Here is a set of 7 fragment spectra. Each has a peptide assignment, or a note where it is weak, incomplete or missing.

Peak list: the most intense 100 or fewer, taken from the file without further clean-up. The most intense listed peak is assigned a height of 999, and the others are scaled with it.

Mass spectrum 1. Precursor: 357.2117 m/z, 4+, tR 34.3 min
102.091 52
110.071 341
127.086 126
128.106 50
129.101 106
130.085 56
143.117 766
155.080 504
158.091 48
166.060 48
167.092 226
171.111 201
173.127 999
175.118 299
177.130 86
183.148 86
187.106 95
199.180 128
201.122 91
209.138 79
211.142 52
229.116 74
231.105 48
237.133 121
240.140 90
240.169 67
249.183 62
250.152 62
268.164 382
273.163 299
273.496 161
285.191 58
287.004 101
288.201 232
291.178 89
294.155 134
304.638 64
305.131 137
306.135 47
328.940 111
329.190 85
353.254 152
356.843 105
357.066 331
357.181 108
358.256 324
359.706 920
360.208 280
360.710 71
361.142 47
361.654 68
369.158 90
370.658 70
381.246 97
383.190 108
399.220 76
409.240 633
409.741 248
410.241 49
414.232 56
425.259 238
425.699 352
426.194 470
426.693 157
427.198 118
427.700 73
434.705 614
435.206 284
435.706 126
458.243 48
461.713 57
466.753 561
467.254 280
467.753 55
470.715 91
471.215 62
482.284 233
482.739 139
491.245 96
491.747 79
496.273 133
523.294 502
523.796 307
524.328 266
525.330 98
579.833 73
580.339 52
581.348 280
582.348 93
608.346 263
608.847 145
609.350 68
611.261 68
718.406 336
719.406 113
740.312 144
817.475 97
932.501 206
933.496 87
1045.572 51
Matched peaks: 175.118 is y1 +R; 288.201 is y2 +L; 482.284 is y3 +H(+57.02); 581.348 is y4 +V; 291.178 is y4²⁺; 718.406 is y5 +H; 359.706 is y5²⁺; 240.140 is y5³⁺; 817.475 is y6 +V; 409.240 is y6²⁺; 273.163 is y6³⁺; 932.501 is y7 +D; 466.753 is y7²⁺; 523.294 is y8²⁺ +I; 579.833 is y9²⁺ +L; 608.346 is y10²⁺ +G; 328.940 is y11⁴⁺ +P; 211.142 is b2 +LP; 268.164 is b3 +G; 381.246 is b4 +L; 158.091 is y1-NH3; 458.243 is y7-NH3²⁺; 250.152 is b3-H2O; 183.148 is a2; 240.169 is a3; 353.254 is a4; 127.086 is internal PG-CO; 143.117 is internal GL-CO; 155.080 is internal PG; 171.111 is internal GL; 201.122 is internal ID-CO; 209.138 is internal VH-CO; 229.116 is internal ID; 237.133 is internal VH; 294.155 is internal VH(+57.02); 399.220 is internal GLID; 496.273 is internal PGLID; 110.071 is Imm-H; 273.496 is y6³⁺+i; 329.190 is y11⁴⁺+i; 360.208 is y5²⁺+i; 360.710 is y5²⁺+2i; 409.741 is y6²⁺+i; 410.241 is y6²⁺+2i; 467.254 is y7²⁺+i; 467.753 is y7²⁺+2i; 523.796 is y8²⁺+i; 580.339 is y9²⁺+i; 582.348 is y4+i; 608.847 is y10²⁺+i; 609.350 is y10²⁺+2i; 719.406 is y5+i
Leading candidate: LPGLIDVHVH(+57.02)LR (0.50); LPGLIDVH(+57.02)VHLR (0.20)
Localization is not certain.

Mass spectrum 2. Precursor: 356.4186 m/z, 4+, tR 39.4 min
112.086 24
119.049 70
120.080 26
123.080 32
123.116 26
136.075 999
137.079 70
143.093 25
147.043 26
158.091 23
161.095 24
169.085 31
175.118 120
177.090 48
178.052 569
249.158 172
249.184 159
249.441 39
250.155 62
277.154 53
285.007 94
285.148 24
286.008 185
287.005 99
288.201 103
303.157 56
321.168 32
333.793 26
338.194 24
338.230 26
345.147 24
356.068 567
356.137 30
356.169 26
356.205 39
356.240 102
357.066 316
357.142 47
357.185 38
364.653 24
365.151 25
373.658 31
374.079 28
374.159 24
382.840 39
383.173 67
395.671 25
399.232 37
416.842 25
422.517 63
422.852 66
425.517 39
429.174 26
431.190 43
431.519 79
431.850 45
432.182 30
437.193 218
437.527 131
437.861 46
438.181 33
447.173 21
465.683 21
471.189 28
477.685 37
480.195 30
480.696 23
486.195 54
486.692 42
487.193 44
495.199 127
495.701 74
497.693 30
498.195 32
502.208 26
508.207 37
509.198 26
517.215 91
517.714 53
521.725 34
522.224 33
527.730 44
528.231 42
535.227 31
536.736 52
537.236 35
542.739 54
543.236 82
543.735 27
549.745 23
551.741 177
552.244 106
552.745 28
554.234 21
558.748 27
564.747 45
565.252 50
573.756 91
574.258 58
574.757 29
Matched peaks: 175.118 is y1 +R; 288.201 is y2 +L; 345.147 is y5²⁺ +FSE(+37.95); 395.671 is y6²⁺ +T; 517.215 is y8²⁺ +NE; 573.756 is y9²⁺ +L; 277.154 is b2 +LY; 158.091 is y1-NH3; 508.207 is y8-H2O²⁺; 564.747 is y9-H2O²⁺; 249.158 is a2; 112.086 is Imm-R-NH3; 120.080 is Imm-F; 136.075 is Imm-Y; 137.079 is Imm-Y+i; 517.714 is y8²⁺+i; 565.252 is y9-H2O²⁺+i; 574.258 is y9²⁺+i; 574.757 is y9²⁺+2i
Leading candidate: LYLNETFSELR + a calcium ion in place of two protons (+37.947 Da) (site open) (0.70)

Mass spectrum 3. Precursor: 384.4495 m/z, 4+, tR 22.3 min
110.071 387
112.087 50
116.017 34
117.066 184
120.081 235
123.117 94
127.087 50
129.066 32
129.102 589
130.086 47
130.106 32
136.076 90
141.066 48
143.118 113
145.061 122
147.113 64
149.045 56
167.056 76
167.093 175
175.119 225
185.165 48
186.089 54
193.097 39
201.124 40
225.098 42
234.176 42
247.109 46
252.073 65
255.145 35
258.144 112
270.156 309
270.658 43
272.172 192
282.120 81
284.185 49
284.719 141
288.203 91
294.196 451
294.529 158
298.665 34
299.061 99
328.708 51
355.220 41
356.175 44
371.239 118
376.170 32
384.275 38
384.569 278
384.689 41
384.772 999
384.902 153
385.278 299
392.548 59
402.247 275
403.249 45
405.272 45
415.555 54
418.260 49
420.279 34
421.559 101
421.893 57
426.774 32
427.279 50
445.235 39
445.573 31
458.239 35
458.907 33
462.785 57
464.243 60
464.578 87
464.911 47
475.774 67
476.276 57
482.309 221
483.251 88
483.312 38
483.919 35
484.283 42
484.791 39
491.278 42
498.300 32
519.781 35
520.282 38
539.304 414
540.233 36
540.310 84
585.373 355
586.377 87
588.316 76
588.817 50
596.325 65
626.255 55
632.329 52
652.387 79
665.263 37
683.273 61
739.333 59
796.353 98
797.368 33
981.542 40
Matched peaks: 175.119 is y1 +R; 288.203 is y2 +L; 402.247 is y3 +N; 539.304 is y4 +H; 270.156 is y4²⁺; 652.387 is y5 +I; 981.542 is y8 +SEL; 491.278 is y8²⁺; 588.316 is y9²⁺ +H(+57.02); 392.548 is y9³⁺; 421.559 is y10³⁺ +S; 445.235 is y11³⁺ +A; 464.243 is y12³⁺ +G; 483.251 is y13³⁺ +G; 145.061 is b2 +SG; 117.066 is a2; 186.089 is internal GGA; 110.071 is Imm-H; 112.087 is Imm-R-NH3; 270.658 is y4²⁺+i; 403.249 is y3+i; 421.893 is y10³⁺+i; 445.573 is y11³⁺+i; 464.578 is y12³⁺+i; 464.911 is y12³⁺+2i; 540.310 is y4+i; 588.817 is y9²⁺+i
Leading candidate: SGGASH(+57.02)SELIHNLR (0.65); (+57.02)-SGGASHSELIHNLR (0.05)
Localization is not certain.

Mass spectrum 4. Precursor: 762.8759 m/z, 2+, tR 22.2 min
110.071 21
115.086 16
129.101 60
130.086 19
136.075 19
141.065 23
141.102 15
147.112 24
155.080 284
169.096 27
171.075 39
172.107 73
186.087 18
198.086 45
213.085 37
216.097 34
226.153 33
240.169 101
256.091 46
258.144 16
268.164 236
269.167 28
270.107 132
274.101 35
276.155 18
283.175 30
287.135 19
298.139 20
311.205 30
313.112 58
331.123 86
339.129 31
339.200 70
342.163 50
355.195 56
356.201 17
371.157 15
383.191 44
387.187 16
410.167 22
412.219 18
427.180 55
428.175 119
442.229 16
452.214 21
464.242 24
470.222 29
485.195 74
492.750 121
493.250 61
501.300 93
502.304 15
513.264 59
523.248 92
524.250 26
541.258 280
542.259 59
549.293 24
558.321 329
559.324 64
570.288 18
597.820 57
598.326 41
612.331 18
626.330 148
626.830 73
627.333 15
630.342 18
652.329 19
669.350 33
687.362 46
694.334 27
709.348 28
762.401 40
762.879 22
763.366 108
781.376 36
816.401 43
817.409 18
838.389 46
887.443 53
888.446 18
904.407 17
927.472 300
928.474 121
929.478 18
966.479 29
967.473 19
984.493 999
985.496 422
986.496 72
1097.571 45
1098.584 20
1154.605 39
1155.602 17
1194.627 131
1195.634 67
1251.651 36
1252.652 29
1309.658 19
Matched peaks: 147.112 is y1 +K; 276.155 is y2 +E; 558.321 is y4 +PK(+57.02); 687.362 is y5 +E; 816.401 is y6 +E; 887.443 is y7 +A; 984.493 is y8 +P; 492.750 is y8²⁺; 1097.571 is y9 +L; 549.293 is y9²⁺; 1154.605 is y10 +G; 1251.651 is y11 +P; 626.330 is y11²⁺; 274.101 is b3 +ASD; 371.157 is b4 +P; 428.175 is b5 +G; 541.258 is b6 +L; 709.348 is b8 +PA; 838.389 is b9 +E; 129.101 is y1-H2O; 130.086 is y1-NH3; 258.144 is y2-H2O; 669.350 is y5-H2O; 966.479 is y8-H2O; 141.065 is b2-H2O; 256.091 is b3-H2O; 410.167 is b5-H2O; 523.248 is b6-H2O; 513.264 is a6; 762.879 is prec²⁺; 141.102 is internal PA-CO; 155.080 is internal PG; 169.096 is internal PA; 213.085 is internal DP; 268.164 is internal PGL; 270.107 is internal DPG; 283.175 is internal PK(+57.02); 298.139 is internal PAE; 339.200 is internal GLPA; 383.191 is internal DPGL; 412.219 is internal EPK(+57.02); 427.180 is internal PAEE; 269.167 is internal PGL+i; 493.250 is y8²⁺+i; 524.250 is b6-H2O+i; 542.259 is b6+i; 559.324 is y4+i; 626.830 is y11²⁺+i; 627.333 is y11²⁺+2i; 817.409 is y6+i; 888.446 is y7+i; 985.496 is y8+i; 986.496 is y8+2i; 1098.584 is y9+i; 1155.602 is y10+i; 1252.652 is y11+i
Leading candidate: ASDPGLPAEEPK(+57.02)EK (0.75)

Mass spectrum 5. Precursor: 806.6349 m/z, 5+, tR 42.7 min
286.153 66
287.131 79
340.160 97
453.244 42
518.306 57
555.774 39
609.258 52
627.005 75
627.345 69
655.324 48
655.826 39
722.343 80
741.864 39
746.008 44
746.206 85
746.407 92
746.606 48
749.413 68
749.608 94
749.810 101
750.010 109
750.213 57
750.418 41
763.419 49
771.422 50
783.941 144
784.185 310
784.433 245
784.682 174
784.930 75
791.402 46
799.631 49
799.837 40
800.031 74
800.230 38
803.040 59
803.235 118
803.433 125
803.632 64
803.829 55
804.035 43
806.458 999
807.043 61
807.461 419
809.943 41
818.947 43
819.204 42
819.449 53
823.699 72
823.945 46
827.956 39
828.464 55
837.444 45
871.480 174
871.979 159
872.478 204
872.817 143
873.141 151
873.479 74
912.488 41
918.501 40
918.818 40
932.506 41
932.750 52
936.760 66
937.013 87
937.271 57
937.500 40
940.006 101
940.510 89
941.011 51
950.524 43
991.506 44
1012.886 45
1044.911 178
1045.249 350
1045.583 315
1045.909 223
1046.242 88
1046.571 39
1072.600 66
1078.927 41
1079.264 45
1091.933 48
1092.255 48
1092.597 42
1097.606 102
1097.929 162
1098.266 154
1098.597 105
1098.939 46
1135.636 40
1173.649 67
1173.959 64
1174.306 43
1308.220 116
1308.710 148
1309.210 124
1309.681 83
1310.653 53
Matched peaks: 837.444 is y7; 950.524 is y8 +L; 771.422 is y13²⁺; 827.956 is y14²⁺ +L; 871.480 is y15²⁺ +S; 940.006 is y16²⁺ +H; 627.005 is y16³⁺; 1308.220 is y23²⁺; 872.478 is y23³⁺; 1044.911 is y28³⁺; 1097.606 is y30³⁺ +GT; 749.413 is y34⁵⁺; 287.131 is b3 +QAS; 763.419 is b22³⁺; 932.506 is y8-H2O; 818.947 is y14-H2O²⁺; 819.449 is y14-NH3²⁺; 609.258 is b6-NH3; 722.343 is b7-NH3; 803.040 is prec-H2O⁵⁺; 803.235 is prec-NH3⁵⁺; 340.160 is internal PQN; 453.244 is internal PQNL; 518.306 is internal PGLLH; 627.345 is y16³⁺+i; 749.608 is y34⁵⁺+i; 749.810 is y34⁵⁺+2i; 750.010 is y34⁵⁺+3i; 803.433 is prec-NH3⁵⁺+i; 803.632 is prec-NH3⁵⁺+2i; 803.829 is prec-NH3⁵⁺+3i; 828.464 is y14²⁺+i; 871.979 is y15²⁺+i; 872.817 is y23³⁺+i; 940.510 is y16²⁺+i; 941.011 is y16²⁺+2i; 1045.249 is y28³⁺+i; 1045.583 is y28³⁺+2i; 1045.909 is y28³⁺+3i
Leading candidate: QASPQNLGTPGLLHPQTSPLLHSLVGQH(+57.02)ILSVQQFTK (0.35)

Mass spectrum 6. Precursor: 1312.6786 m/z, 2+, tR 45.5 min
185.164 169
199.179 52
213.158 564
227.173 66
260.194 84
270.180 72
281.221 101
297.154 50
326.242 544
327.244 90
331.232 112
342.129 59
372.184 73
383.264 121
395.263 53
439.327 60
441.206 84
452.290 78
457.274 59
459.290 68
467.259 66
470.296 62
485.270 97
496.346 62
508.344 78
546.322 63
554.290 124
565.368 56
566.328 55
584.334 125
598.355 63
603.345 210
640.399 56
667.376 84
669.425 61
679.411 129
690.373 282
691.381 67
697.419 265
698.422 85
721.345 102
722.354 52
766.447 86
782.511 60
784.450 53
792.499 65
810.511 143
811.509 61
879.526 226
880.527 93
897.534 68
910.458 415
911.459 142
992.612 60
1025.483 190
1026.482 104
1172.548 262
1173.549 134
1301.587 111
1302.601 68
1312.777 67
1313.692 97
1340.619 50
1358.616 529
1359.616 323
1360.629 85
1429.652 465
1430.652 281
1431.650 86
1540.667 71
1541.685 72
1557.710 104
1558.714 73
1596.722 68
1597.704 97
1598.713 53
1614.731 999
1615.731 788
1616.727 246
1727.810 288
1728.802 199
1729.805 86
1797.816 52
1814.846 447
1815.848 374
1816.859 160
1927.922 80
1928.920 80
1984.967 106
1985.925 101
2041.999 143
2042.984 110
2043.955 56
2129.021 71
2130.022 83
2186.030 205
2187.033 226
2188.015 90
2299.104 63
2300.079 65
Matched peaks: -
Leading candidate: unassigned

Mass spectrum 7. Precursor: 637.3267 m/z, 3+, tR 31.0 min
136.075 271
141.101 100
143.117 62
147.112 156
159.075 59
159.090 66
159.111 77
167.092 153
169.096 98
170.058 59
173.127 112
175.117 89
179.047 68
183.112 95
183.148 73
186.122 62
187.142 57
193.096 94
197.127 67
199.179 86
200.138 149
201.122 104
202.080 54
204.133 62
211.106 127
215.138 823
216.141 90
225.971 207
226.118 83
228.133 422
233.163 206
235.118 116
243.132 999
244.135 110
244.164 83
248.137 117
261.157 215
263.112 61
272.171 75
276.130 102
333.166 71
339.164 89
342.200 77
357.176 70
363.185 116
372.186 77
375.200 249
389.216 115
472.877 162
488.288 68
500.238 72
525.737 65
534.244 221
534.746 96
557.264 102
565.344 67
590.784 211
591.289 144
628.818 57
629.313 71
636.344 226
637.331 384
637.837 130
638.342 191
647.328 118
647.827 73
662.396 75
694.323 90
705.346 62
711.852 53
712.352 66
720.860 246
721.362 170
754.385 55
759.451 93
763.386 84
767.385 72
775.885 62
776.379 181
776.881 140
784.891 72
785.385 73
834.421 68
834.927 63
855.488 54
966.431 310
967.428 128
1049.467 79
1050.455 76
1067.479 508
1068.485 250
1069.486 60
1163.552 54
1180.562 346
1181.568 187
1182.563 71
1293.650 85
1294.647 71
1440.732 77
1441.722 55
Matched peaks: 147.112 is y1 +K; 363.185 is y3 +SE; 557.264 is y4 +H(+57.02); 694.323 is y5 +H; 966.431 is y8 +GTN; 1067.479 is y9 +T; 534.244 is y9²⁺; 1180.562 is y10 +I; 590.784 is y10²⁺; 1293.650 is y11 +I; 647.328 is y11²⁺; 720.860 is y12²⁺ +F; 784.891 is y13²⁺ +Q; 834.421 is y14²⁺ +V; 243.132 is b2 +LE; 342.200 is b3 +V; 1049.467 is y9-H2O; 1050.455 is y9-NH3; 711.852 is y12-H2O²⁺; 712.352 is y12-NH3²⁺; 775.885 is y13-H2O²⁺; 776.379 is y13-NH3²⁺; 215.138 is a2; 159.075 is internal TG; 200.138 is internal VQ-CO; 228.133 is internal VQ; 233.163 is internal FI-CO; 248.137 is internal QF-CO; 261.157 is internal FI; 276.130 is internal QF; 339.164 is internal EVQ-H2O; 357.176 is internal EVQ; 375.200 is internal VQF; 389.216 is internal QFI; 216.141 is a2+i; 244.135 is b2+i; 534.746 is y9²⁺+i; 591.289 is y10²⁺+i; 647.827 is y11²⁺+i; 721.362 is y12²⁺+i; 776.881 is y13-NH3²⁺+i; 834.927 is y14²⁺+i; 967.428 is y8+i; 1068.485 is y9+i; 1069.486 is y9+2i; 1181.568 is y10+i; 1182.563 is y10+2i; 1294.647 is y11+i
Leading candidate: LEVQFIITGTNHH(+57.02)SEK (0.55); LEVQFIITGTNH(+57.02)HSEK (0.20)
Localization is not certain.

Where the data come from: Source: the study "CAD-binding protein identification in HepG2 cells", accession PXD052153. The material is from Homo sapiens. Experimental condition: strain: HepG2; material: cell lysate; genotype: stable expression of FLAG-tagged CAD; treatment: pull-down with bait FLAG-CAD; extract: anti-FLAG M2 affinity purification, on-bead tryptic digest. Enzymatic digestion was performed using trypsin. Instrument: Q Exactive; fragmentation: HCD.